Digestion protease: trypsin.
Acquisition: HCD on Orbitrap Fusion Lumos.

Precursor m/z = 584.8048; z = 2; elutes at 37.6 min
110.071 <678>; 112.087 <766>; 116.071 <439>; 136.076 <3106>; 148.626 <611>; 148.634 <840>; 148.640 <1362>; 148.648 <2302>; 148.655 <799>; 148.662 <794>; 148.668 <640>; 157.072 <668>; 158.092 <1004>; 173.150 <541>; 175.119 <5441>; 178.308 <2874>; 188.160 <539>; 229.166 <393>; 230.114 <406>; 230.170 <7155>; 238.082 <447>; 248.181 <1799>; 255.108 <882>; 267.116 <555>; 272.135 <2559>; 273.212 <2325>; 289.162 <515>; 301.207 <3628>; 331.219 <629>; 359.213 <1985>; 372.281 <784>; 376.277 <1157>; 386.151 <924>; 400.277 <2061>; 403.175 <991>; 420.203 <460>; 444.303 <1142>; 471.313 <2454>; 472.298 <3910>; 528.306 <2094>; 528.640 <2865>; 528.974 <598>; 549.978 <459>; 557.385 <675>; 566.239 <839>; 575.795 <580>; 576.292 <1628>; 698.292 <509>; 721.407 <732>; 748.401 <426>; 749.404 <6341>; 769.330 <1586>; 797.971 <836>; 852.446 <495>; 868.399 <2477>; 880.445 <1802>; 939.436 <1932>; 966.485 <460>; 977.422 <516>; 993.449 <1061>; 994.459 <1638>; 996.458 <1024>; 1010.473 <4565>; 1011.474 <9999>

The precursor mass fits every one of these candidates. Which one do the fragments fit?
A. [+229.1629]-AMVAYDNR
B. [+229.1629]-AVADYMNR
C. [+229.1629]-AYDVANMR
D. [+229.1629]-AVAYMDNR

B. How many b and y ions match? 5 for A, 11 for B, 5 for C and 9 for D.

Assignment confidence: high, 99%
Annotation: {"tag ion": 230.170, "b5+": 749.404, "y1+": 175.119, "b1+": 301.207, "Imm-Y": 136.076, "y2-NH3+": 272.135, "y7+": 868.399, "b3+": 471.313, "a1+": 273.212, "b2+": 400.277, "b6+": 880.445, "p-NH3++": 576.292, "y6+": 769.330, "y1-NH3+": 158.092, "y3-NH3+": 403.175, "y4-NH3+": 566.239, "a2+": 372.281, "Imm-R-NH3": 112.087, "a5+": 721.407, "p-H2O++": 575.795, "y2+": 289.162, "y5+": 698.292, "a6+": 852.446, "y3+": 420.203}